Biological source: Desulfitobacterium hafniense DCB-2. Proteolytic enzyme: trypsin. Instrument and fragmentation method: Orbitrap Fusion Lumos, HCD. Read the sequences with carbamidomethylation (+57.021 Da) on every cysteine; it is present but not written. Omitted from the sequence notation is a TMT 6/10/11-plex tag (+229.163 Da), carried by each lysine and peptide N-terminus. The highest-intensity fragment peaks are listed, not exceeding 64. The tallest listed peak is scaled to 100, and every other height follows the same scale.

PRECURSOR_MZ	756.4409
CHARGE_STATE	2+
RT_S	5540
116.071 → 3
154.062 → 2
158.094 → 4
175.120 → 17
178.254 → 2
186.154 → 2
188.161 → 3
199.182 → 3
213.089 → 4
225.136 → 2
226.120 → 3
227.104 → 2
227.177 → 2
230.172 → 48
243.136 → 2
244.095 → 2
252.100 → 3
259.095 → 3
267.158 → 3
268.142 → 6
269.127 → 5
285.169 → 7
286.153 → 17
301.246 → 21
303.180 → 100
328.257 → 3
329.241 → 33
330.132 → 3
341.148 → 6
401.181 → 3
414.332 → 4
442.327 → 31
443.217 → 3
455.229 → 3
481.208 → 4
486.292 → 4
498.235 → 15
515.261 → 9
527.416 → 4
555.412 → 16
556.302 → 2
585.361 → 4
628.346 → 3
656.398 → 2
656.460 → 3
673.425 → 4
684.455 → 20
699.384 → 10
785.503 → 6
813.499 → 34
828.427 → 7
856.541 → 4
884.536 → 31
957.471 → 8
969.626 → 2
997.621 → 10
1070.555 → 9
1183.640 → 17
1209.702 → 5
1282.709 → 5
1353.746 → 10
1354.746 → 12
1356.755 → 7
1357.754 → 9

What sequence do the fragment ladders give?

Charge 2+ and m/z 756.4409 put the neutral mass of the precursor at 1510.867 Da.

y ions: C-terminus first, starting mass water plus a proton (19.018):
y1 175.120: +156.102 = R
y2 303.180: +128.060 = Q
y4 515.261: +212.081 = a gap that may be D + P (this step gives no order)
y5 628.346: +113.085 = L/I
y6 699.384: +71.038 = A
y7 828.427: +129.043 = E
y8 957.471: +129.044 = E
y9 1070.555: +113.084 = L/I
y10 1183.640: +113.085 = L/I
Difference between MH+ and the last y ion: 328.23 = V with the terminal +229.16

b ladder (N-terminus first), start = proton (1.007):
b1 329.241: +328.234 = V with the terminal +229.16
b2 442.327: +113.086 = L/I
b3 555.412: +113.085 = L/I
b4 684.455: +129.043 = E
b5 813.499: +129.044 = E
b6 884.536: +71.037 = A
b7 997.621: +113.085 = L/I
b9 1209.702: +212.081 = a gap that may be D + P (this step gives no order)
Whole peptide (MH+, less water) minus the last b ion: 284.16 = a gap that may be Q + R (this step gives no order)

Putting the steps together: VLLEEAL{212.081}QR. This is not a full sequence. Any L could be I.

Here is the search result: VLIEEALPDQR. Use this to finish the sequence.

212.081 Da is PD, whose residues add up to 212.080.
Whole peptide: calculated 1510.856 Da, measured 1510.867.

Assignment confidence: 99%
Ions assigned:
m/z 175.12: y1
m/z 303.18: y2
m/z 515.26: y4
m/z 628.35: y5
m/z 699.38: y6
m/z 828.43: y7
m/z 957.47: y8
m/z 1070.56: y9
m/z 1183.64: y10
m/z 329.24: b1
m/z 442.33: b2
m/z 555.41: b3
m/z 684.46: b4
m/z 813.50: b5
m/z 884.54: b6
m/z 997.62: b7
m/z 1209.70: b9
m/z 158.09: y1-NH3
m/z 285.17: y2-H2O
m/z 286.15: y2-NH3
m/z 401.18: y3-NH3
m/z 498.24: y4-NH3
m/z 301.25: a1
m/z 414.33: a2
m/z 527.42: a3
m/z 656.46: a4
m/z 785.50: a5
m/z 856.54: a6
m/z 969.63: a7
m/z 199.18: int(LI-CO)
m/z 213.09: int(PD)
m/z 227.18: int(LI)
m/z 243.14: int(IE)
m/z 244.10: int(DQ)
m/z 259.10: int(EE)
m/z 330.13: int(EEA)
m/z 341.15: int(PDQ)
m/z 443.22: int(IEEA)
m/z 230.17: tag ion